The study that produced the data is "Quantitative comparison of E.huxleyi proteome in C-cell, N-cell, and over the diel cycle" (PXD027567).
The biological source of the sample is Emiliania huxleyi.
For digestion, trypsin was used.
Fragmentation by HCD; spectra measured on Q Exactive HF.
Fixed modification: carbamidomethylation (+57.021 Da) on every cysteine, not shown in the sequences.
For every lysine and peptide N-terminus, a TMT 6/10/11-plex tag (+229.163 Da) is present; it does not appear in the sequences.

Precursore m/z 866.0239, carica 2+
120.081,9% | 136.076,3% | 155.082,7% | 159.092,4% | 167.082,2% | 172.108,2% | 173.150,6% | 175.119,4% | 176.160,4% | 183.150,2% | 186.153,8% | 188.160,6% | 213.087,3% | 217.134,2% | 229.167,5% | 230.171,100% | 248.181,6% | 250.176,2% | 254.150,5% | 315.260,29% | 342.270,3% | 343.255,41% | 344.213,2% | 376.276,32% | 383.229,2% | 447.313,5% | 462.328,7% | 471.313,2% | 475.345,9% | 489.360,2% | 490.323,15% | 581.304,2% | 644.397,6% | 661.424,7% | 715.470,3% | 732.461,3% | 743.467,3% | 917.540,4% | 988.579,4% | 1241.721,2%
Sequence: IFPGVAGGAAWVK (99%)
Modifications: only the fixed ones
Chemical formula: C78[13C]8H133N17[15N]2O18
Precursor error: +2.7 ppm
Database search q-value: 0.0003
Observed mass: 1730.033 Da
Order not fixed by the main ion series: P3-G4, G7-A9
Ions assigned:
* 230.171 = tag ion
* 343.255 = b1
* 376.276 = y1
* 315.260 = a1
* 490.323 = b2
* 475.345 = y2
* 120.081 = imm F
* 462.328 = a2
* 661.424 = y3
* 155.082 = int PG
* 644.397 = b4
* 254.150 = int PGV
* 159.092 = imm W
* 988.579 = y8
* 917.540 = y7
* 743.467 = b5
* 732.461 = y4
* 715.470 = a5
* 1241.721 = y11